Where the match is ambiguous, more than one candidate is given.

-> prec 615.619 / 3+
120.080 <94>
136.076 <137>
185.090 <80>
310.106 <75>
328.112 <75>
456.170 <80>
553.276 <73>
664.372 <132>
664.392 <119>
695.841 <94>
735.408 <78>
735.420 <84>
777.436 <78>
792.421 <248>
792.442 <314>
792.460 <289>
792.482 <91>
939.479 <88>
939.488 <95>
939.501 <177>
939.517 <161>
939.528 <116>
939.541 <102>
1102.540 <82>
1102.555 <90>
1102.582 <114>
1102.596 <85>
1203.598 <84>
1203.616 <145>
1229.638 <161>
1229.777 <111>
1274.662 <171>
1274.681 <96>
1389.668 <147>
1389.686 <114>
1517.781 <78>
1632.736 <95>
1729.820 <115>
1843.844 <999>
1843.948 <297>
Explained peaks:
- F immonium, 120.080
- Y immonium, 136.076
- a2+, 185.090
- b3-H2O+, 310.106
- b3+, 328.112
- b4+, 456.170
- y5+, 664.372
- y6+, 735.420
- y7+, 792.442
- y8+, 939.501
- y9+, 1102.555
- y10+, 1203.616
- y11+, 1274.662
- y12+, 1389.686
- y14+, 1632.736
- y15+, 1729.820
Putative peptide: DPDQDATYFGAFKVRD [near certain]
Modifications: none
Monoisotopic mass: 1843.8377 Da
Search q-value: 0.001
Source protein: Tumor necrosis factor ligand superfamily member 11 (TNFSF11, O14788)
Protein positions: 300-315
Species: Homo sapiens
Neutral mass: 1843.835 Da
Order not shown by the fragments: F12-D16

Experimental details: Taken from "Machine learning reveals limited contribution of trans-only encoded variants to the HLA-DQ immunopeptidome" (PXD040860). Species sampled: Homo sapiens. The sample: run type: fraction series; strain: IHW09072; material: HLA-homozygous B lymphoblastoid cells; medium: RPMI with 15% fetal bovine serum and sodium pyruvate; extract: HLA-DQ-bound peptides (SPVL3 antibody affinity eluate); fraction: RP-HPLC fraction 22. The peptides went into the measurement without being digested by a protease. MS instrument: TripleTOF 5600.